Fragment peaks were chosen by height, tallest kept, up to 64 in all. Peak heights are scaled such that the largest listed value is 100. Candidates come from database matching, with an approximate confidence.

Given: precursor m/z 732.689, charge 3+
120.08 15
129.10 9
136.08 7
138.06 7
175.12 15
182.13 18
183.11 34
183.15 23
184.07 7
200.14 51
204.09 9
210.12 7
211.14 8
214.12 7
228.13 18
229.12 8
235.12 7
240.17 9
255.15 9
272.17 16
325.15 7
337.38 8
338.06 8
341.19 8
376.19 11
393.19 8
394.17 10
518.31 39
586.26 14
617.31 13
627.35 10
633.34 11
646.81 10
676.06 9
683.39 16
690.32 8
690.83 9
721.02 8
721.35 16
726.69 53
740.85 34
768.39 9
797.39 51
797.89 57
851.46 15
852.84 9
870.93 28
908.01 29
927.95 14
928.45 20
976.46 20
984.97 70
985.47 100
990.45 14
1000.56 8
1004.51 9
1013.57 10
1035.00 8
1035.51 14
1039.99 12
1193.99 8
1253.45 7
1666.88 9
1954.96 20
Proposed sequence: QVNNFLTSSWRDDDFVPR
Est. probability: 0.99
Other candidates: n/a
PTMs: none
Formula: C97H142N28O31
Theoretical neutral mass: 2195.0396 Da
Share of listed intensity explained: 60%
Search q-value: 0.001
Organism: Homo sapiens
Precursor neutral mass: 2195.045 Da
Order not shown by the fragments: Q1-V2, S9-D13, F15-V16
Matched peaks:
mz,ion
985.47,y16++ M+1
984.97,y16++
797.89,y13++ M+1
726.69,precursor-H2O+++
797.39,y13++
200.14,a2
518.31,y4
740.85,y12++
870.93,y14++
976.46,y16-NH3++
928.45,y15++ M+1
228.13,b2
272.17,y2
120.08,immonium F
175.12,y1
586.26,b5-NH3
927.95,y15++
633.34,y5
646.81,y10++
690.83,y11++ M+1
255.15,y2-NH3
690.32,y11++
214.12,internal VN
325.15,b3-NH3
210.12,b2-H2O

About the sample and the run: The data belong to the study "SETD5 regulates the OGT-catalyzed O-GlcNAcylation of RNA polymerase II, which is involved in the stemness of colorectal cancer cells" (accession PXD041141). The material is from Homo sapiens. Sample details: strain: HEK293T; material: cells, anti-FLAG immunoprecipitate (SETD5 gel band); genotype: Flag-SETD5 and OGT overexpression; treatment: Thiamet-G (OGA inhibitor); extract: anti-FLAG immunoprecipitation, in-gel tryptic digest. Digestion was done with trypsin. The mass spectrometer used was Orbitrap Fusion Lumos, with HCD as the fragmentation method.